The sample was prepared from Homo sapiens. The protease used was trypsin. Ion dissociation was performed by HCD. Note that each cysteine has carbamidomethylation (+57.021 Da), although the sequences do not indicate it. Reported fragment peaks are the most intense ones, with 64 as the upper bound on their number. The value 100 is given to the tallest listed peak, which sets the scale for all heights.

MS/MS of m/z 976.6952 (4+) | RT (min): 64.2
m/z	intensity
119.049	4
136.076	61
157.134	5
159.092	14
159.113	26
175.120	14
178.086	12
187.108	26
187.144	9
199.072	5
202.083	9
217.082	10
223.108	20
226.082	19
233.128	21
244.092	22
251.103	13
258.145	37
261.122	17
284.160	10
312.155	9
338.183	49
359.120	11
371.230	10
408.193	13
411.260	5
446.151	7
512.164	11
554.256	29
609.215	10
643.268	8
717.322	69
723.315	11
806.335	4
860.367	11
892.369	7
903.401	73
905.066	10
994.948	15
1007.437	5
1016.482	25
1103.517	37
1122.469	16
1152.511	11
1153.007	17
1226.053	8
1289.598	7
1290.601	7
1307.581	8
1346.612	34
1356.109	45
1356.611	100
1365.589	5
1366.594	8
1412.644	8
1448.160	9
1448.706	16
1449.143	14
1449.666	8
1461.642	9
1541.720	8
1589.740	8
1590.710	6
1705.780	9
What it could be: {"YSNEDTLSVALPYFWEHFDKDGWSLWYSEYR": "99%"}
Mods: none
Calculated monoisotopic mass: 3902.7529 Da
Matched intensity: 85%
Cleavages seen: 21 of 30
Species: Homo sapiens
Ions assigned:
y1: 175.120
y2: 338.183
y4: 554.256
y5: 717.322
y6: 903.401
y7: 1016.482
y8: 1103.517
y9: 1289.598
y10: 1346.612
y11: 1461.642
y12: 1589.740
y15++: 994.948
y17++: 1152.511
y18++: 1226.053
y19++: 1307.581
y20++: 1356.109
y21++: 1412.644
y22++: 1448.160
y27++: 1705.780
b2: 251.103
b5: 609.215
b8-H2O: 892.369
a2: 223.108
int. SV-CO: 159.113
int. SV: 187.108
int. DT-H2O: 199.072
int. SN: 202.083
int. DT: 217.082
int. NE-H2O: 226.082
int. PY-CO: 233.128
int. NE: 244.092
int. SVA: 258.145
int. PY: 261.122
int. NED: 359.120
int. LSVA: 371.230
int. PYF: 408.193
int. SNED: 446.151
int. PYFWE: 723.315
int. PYFWEH: 860.367
Imm-Y: 136.076
Imm-W: 159.092
y17++ iso1: 1153.007
y9 iso1: 1290.601
y20++ iso1: 1356.611